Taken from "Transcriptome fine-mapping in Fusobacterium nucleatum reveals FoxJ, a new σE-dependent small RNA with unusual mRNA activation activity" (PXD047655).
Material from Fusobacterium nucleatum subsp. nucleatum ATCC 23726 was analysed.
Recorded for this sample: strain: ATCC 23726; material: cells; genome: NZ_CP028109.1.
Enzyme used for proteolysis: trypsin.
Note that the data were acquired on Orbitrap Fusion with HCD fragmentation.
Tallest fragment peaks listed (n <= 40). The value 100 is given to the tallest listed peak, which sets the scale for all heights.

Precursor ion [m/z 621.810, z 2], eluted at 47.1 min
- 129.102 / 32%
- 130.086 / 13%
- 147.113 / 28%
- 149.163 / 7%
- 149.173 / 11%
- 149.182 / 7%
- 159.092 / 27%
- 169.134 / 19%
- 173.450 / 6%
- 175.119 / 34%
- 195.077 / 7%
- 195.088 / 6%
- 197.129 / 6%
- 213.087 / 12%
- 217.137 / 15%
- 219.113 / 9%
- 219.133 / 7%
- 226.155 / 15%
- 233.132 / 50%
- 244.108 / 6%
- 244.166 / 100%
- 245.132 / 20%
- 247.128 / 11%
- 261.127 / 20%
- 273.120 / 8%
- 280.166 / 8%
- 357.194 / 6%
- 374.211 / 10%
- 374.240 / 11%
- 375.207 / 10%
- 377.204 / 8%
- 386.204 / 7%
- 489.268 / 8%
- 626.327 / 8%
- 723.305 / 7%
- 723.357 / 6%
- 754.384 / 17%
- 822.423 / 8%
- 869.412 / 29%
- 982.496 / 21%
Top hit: M[Oxidation]LIDGAHDGGIK (99%)
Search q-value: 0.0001 | Protein match: Phosphoenolpyruvate-protein phosphotransferase (ptsP, D5RFR8) | Position in protein: 490-501 | Species: Fusobacterium nucleatum | Precursor neutral mass: 1241.605 Da | Order not fixed by the main ion series: M1-L2, G5-A6, G9-I11
Assigned peaks: 129.102 [y1-H2O], 130.086 [y1-NH3], 147.113 [y1], 197.129 [b2-CH4SO], 233.132 [a2], 261.127 [b2], 374.211 [b3], 374.240 [y4], 489.268 [y5], 626.327 [y6], 754.384 [y8], 869.412 [y9], 982.496 [y10]